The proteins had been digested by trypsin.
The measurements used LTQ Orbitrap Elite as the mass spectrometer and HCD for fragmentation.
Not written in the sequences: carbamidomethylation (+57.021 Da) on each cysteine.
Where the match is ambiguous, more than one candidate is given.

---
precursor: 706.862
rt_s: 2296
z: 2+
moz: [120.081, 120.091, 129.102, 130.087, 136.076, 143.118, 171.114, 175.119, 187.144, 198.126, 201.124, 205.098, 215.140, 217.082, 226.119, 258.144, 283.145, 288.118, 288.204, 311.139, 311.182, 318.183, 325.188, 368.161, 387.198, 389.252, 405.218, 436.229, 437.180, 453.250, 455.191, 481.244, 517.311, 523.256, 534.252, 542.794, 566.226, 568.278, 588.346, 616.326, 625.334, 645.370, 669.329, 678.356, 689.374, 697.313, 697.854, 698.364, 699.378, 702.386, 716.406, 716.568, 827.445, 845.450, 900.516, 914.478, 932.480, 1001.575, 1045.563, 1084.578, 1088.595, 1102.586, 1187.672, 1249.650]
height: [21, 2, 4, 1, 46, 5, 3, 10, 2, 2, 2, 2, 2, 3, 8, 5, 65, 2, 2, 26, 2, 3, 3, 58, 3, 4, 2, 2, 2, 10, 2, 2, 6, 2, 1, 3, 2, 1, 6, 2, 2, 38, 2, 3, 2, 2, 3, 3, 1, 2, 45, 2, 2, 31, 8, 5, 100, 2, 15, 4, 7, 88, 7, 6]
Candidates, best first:
1) YFGLSEAGAQTIR (about even)
2) YFGLSEAGAQTLR (about even)
Observed mass: 1411.709 Da
Peak identities (best match):
120.081,F immonium
136.076,Y immonium
143.118,int. GL-CO
171.114,int. GL
175.119,y1
187.144,int. TI-CO
201.124,int. LS
205.098,int. FG
215.140,int. TI
217.082,int. SE
258.144,int. GLS
283.145,a2
288.118,int. SEA
288.204,y2
311.139,b2
318.183,int. FGL
368.161,b3
389.252,y3
453.250,a4
481.244,b4
517.311,y4
542.794,y11-H2O++
568.278,b5
588.346,y5
616.326,y12-H2O++
625.334,y12++
645.370,y6
669.329,a6
697.313,b6
697.854,precursor-H2O++
699.378,y7-NH3
716.406,y7
827.445,y8-H2O
845.450,y8
914.478,y9-H2O
932.480,y9
1045.563,y10
1084.578,y11-H2O
1102.586,y11
1249.650,y12